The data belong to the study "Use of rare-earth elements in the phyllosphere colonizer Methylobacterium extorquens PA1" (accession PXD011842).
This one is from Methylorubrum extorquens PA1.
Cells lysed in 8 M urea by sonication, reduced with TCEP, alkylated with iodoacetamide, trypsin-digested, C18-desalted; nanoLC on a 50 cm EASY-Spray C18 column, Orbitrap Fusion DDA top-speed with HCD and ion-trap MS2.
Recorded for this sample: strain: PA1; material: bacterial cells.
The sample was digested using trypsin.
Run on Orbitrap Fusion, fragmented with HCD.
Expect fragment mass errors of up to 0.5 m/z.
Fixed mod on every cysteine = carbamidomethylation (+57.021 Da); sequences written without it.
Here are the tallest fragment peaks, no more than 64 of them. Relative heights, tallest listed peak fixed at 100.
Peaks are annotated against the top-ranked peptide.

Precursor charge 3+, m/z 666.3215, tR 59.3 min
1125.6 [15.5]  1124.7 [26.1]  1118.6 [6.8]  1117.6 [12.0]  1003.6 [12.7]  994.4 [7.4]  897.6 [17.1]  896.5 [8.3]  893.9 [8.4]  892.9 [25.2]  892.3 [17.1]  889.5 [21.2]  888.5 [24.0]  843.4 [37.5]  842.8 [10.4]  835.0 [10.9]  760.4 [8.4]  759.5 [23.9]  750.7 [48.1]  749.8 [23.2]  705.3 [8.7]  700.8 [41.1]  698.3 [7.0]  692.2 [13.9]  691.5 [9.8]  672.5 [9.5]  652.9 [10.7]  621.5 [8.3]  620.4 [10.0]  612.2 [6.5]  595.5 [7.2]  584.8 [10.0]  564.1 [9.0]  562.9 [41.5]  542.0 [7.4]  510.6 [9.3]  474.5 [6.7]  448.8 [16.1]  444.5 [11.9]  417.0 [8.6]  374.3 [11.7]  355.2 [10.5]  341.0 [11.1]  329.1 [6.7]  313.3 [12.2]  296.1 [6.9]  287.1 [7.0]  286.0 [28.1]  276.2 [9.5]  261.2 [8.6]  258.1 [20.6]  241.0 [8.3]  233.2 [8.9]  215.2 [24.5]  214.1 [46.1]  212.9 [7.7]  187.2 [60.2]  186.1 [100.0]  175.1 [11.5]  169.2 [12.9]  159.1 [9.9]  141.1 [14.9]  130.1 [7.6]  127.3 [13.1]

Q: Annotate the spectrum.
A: 175.1 -> y1+ +R; 374.3 -> y4+ +AAG; 759.5 -> y8+; 896.5 -> y9+ +H; 448.8 -> y9++; 1124.7 -> y11+ +PM; 562.9 -> y11++; 700.8 -> y13++ +CD; 749.8 -> y14++ +V; 595.5 -> y16+++ +VW; 214.1 -> b2+ +NV; 313.3 -> b3+ +V; 705.3 -> b12++; 296.1 -> b3-NH3+; 186.1 -> a2+; 159.1 -> imm. W; 760.4 -> y8+ isotope; 1125.6 -> y11+ isotope

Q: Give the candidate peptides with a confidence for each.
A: NVVWVCDPMHGNTIAAGR (confident)

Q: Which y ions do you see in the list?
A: y1, y4, y8, y9, y11, y13, y14 and y16.

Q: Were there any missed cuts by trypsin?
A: Missed sites: 0.

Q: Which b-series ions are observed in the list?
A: b2, b3 and b12.